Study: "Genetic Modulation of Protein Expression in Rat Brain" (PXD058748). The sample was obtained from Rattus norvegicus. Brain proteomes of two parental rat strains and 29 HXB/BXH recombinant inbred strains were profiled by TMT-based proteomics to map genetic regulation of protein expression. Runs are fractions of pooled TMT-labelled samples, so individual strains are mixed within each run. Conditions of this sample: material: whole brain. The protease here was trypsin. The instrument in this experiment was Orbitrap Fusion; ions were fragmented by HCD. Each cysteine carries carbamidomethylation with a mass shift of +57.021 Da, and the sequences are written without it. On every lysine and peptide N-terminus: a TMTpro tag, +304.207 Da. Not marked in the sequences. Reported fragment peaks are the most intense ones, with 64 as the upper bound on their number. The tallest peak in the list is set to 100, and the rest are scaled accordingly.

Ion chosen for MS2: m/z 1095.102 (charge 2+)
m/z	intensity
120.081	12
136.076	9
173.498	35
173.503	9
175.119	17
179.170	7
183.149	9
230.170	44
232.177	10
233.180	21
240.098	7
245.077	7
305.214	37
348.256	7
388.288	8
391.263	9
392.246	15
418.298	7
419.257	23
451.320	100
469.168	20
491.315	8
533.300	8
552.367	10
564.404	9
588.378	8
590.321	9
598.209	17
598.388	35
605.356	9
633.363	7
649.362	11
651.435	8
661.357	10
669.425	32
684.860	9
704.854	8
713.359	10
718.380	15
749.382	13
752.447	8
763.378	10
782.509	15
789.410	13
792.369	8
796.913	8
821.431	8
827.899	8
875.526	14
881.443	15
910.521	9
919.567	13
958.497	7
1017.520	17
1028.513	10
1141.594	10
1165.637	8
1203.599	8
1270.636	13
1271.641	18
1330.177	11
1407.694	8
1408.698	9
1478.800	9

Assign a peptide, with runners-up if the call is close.
NNGAGYFLEHLAFK
Chance of being right: 99%

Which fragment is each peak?
120.08  F immonium
136.08  Y immonium
305.21  whole tag
391.26  a1
419.26  b1
451.32  y1
533.30  b2
590.32  b3
598.39  y2
633.36  a4
661.36  b4
669.43  y3
718.38  b5
782.51  y4
881.44  b6
919.57  y5
1028.51  b7
1141.59  b8
1270.64  b9
1271.64  b9 13C
1407.69  b10
1408.70  b10 13C